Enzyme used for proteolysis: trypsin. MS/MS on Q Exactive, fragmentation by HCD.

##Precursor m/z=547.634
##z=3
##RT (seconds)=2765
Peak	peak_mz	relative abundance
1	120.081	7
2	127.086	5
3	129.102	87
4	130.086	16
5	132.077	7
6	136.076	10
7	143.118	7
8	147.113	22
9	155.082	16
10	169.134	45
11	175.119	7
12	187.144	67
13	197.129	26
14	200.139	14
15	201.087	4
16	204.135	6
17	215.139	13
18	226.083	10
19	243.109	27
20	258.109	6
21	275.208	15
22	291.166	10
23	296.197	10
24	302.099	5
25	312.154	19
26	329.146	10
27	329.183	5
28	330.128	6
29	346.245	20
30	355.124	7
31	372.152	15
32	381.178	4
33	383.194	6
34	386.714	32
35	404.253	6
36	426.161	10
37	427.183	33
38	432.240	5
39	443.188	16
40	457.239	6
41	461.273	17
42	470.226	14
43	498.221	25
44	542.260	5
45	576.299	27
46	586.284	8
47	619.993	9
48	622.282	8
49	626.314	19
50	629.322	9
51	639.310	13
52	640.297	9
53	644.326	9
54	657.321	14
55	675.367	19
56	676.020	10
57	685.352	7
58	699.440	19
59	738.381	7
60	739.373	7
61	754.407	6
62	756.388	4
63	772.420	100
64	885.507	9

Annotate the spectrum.
y1 +K: 147.113
y2 +K: 275.208
y3 +A: 346.245
y4 +D: 461.273
y5 +D: 576.299
y6 +V: 675.367
y7 +P: 772.420
y7(2+): 386.714
y8 +I: 885.507
b2 +TL: 215.139
b3 +N: 329.183
b4 +Q: 457.239
b5 +E: 586.284
b6 +A: 657.321
b7 +V: 756.388
y1-H2O: 129.102
y1-NH3: 130.086
y7-H2O: 754.407
b2-H2O: 197.129
b3-NH3: 312.154
b6-H2O: 639.310
b6-NH3: 640.297
b7-H2O: 738.381
a2: 187.144
a6: 629.322
internal-AK: 200.139
internal-EA: 201.087
internal-NQ: 243.109
internal-QE: 258.109
internal-DDA: 302.099
internal-QEA: 329.146
internal-VDD: 330.128
internal-NQE: 372.152
internal-PVDD: 427.183
internal-NQEA: 443.188
internal-PVDDA: 498.221
internal-PVDDAK: 626.314

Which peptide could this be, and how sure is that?
TLNQEAVIPVDDAKK
Confidence: confident
Next best: -

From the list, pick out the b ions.
b2, b3, b4, b5, b6 and b7.